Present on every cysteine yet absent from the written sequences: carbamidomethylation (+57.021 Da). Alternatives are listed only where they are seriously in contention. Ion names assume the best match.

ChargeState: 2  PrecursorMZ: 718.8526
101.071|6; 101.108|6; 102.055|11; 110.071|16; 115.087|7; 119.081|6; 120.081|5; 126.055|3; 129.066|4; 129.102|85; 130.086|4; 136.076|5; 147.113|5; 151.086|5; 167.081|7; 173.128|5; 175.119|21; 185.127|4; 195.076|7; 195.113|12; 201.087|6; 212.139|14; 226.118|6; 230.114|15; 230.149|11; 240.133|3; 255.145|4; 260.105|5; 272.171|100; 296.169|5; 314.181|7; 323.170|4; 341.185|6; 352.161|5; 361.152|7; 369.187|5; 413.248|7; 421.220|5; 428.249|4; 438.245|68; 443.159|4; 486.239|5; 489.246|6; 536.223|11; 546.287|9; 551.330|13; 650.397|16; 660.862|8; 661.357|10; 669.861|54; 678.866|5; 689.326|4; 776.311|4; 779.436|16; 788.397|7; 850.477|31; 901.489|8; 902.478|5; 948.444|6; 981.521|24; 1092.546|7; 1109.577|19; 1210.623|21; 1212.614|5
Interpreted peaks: y1 175.119, y2 272.171, y4 536.223, y8 948.444, b2 230.149, b4 489.246, b6 689.326, b7 788.397, b8 901.489, y2-NH3 255.145, y4-H3PO4 438.245, y5-H3PO4 551.330, y6-H3PO4 650.397, y7-H3PO4 779.436, y8-H3PO4 850.477, y10-H3PO4 1109.577, y11-H3PO4 1210.623, b2-H2O 212.139, b3-NH3 341.185, a1 101.108, precursor-H3PO4++ 669.861, internal AE 201.087, internal TQ 230.114, internal QM 260.105, internal TQM 361.152, immonium Q 101.071, immonium E 102.055
Peptide candidates:
1) KTQMAEVLPS(ph)PR	99%
Modifications: phosphorylation on S10
Elemental formula: C58H102N17O21PS
Monoisotopic mass: 1435.6895 Da
Precursor error: +0.8 ppm
Bond coverage: 7 of 11
Protein: DNA topoisomerase 2-alpha (TOP2A, P11388)
Position in protein: 1204-1215
Protein's organism: Homo sapiens
Neutral mass: 1435.691 Da
Order taken from the database: K1-T2, Q3-M4, A5-E6, P9-S10

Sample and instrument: Organism: Homo sapiens. Cells lysed in guanidine HCl, trypsin digested, desalted on C18, phosphopeptides enriched by Fe3+-IMAC; nanoLC 3.5 h gradient on C18, Q Exactive Plus, data-dependent HCD, label-free. The sample: health: multiple myeloma; strain: AMO-1; extract: phosphopeptide enrichment (Fe3+-IMAC). The proteins had been digested by trypsin. Fragmentation: HCD; instrument: Q Exactive Plus.